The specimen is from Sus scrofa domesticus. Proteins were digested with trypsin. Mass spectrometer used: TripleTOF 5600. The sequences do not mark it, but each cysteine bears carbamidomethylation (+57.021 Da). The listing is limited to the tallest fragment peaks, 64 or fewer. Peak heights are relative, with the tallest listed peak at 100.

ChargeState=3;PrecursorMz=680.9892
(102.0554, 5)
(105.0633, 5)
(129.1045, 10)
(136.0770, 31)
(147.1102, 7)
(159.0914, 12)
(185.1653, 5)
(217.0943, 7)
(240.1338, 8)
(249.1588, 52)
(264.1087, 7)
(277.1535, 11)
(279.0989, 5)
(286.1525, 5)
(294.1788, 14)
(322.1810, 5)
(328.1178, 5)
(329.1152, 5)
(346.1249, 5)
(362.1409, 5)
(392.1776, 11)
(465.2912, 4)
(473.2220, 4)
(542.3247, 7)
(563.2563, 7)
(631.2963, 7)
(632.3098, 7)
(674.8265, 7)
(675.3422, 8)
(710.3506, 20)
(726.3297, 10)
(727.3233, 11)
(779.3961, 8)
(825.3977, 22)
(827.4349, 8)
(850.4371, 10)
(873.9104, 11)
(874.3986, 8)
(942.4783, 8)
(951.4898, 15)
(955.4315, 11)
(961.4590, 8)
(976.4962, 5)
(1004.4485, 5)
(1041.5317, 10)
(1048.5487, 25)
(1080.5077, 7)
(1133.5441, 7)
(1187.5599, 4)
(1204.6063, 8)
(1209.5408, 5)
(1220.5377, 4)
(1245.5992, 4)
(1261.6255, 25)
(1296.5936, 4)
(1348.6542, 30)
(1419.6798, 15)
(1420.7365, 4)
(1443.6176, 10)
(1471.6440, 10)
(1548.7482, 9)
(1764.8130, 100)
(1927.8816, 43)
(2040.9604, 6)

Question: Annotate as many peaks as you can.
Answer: 147.1102 is y1, 294.1788 is y2, 827.4349 is y6, 942.4783 is y7, 1041.5317 is y8, 1204.6063 is y9, 1261.6255 is y10, 1348.6542 is y11, 674.8265 is y11²⁺, 1419.6798 is y12, 710.3506 is y12²⁺, 1548.7482 is y13, 825.3977 is y14²⁺, 1764.8130 is y15, 1927.8816 is y16, 277.1535 is b2, 392.1776 is b3, 874.3986 is b15²⁺, 1187.5599 is y9-NH3, 873.9104 is y15-H2O²⁺, 955.4315 is y16-H2O²⁺, 249.1588 is a2, 2040.9604 is p, 279.0989 is int. YD, 286.1525 is int. RE, 346.1249 is int. DTE, 102.0554 is Imm-E, 136.0770 is Imm-Y

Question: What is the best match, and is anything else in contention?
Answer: IYDTEASGYVDRETFFK (confidence 0.99)

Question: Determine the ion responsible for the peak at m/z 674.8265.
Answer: The signal at m/z 674.8265 corresponds to y11²⁺, namely the last 11 residues (SGYVDRETFFK), charge 2+.

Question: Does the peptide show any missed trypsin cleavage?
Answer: The missed-cleavage count is 1, with no cut after R12.